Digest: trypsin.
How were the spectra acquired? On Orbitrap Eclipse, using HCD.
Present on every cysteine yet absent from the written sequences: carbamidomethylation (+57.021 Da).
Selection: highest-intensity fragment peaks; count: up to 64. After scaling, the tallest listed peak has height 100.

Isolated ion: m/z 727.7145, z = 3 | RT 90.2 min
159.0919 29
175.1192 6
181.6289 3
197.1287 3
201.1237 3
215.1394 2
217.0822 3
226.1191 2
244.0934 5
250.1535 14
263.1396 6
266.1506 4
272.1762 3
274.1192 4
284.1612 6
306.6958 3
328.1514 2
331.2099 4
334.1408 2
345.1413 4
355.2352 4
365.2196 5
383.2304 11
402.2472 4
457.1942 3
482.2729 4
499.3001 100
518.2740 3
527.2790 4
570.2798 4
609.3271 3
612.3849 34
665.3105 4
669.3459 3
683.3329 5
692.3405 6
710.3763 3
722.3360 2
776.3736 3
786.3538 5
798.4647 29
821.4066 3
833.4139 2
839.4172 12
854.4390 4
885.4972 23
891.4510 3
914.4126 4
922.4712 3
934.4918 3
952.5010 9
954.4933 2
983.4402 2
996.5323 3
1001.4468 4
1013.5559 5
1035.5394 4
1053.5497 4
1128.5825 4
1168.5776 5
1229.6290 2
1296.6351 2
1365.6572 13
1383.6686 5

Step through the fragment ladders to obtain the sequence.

The precursor appears at m/z 727.7145 with charge 3+; its neutral mass is 2180.122 Da.

y series, read from the C-terminus, starting from water plus a proton (19.018):
y1 175.1192: +156.1014 = R
y 331.2099: +156.0907 = a gap that could be R, or G + V
y 402.2472: +71.0373 = A
y 499.3001: +97.0529 = P
y 612.3849: +113.0848 = L/I
y 798.4647: +186.0798 = W
y 885.4972: +87.0325 = S
y 1013.5559: +128.0587 = Q
y 1128.5825: +115.0266 = D
y 1229.6290: +101.0465 = T
Subtract the last y ion from the whole peptide (MH+): 951.50 = a gap, not read here

b series read N-terminus first; origin at a proton (1.007):
b2 197.1287: +196.1214 = a gap that could be P + V
b3 284.1612: +87.0325 = S
b4 383.2304: +99.0692 = V
b6 609.3271: +226.0967 = a gap that could be E + P
b7 710.3763: +101.0492 = T
b8 839.4172: +129.0409 = E
b9 952.5010: +113.0838 = L/I
b10 1053.5497: +101.0487 = T
b11 1168.5776: +115.0279 = D
b12 1296.6351: +128.0575 = Q
b13 1383.6686: +87.0335 = S

Partial sequence: [gap 196.1214]SV[gap 226.0967]TELTDQSWLPA[gap 156.0907]R. Any L could be I.

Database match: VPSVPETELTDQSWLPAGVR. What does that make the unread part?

VP weighs 196.121, for the gap of 196.1214.
PE weighs 226.095, for the gap of 226.0967.
GV weighs 156.090, for the gap of 156.0907.
The whole peptide comes to 2180.111 Da, against 2180.122 measured.

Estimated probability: 98%
What each peak is:
  499.30 y5
  612.38 y6
  798.46 y7
  159.09 imm. W
  885.50 y8
  250.15 y5²⁺
  1365.66 b13-H2O
  839.42 b8
  383.23 b4
  952.50 b9
  175.12 y1
  284.16 b3
  365.22 b4-H2O
  1013.56 y9
  1168.58 b11
  1383.67 b13
  244.09 internal DQ
  266.15 b3-H2O
  1035.54 b10-H2O
  1128.58 y10
  402.25 y4
  355.24 a4
  482.27 y5-NH3
  331.21 y3
  1053.55 b10
  274.12 internal SW
  570.28 internal PETEL
  345.14 internal TDQ
  197.13 b2
  457.19 internal PETE
  934.49 b9-H2O
  217.08 internal TD
  609.33 b6
  306.70 y6²⁺
  710.38 b7
  996.53 y9-NH3
  821.41 b8-H2O
  215.14 internal LT
  1296.64 b12
  1229.63 y11
  226.12 internal PAG
  328.15 internal PET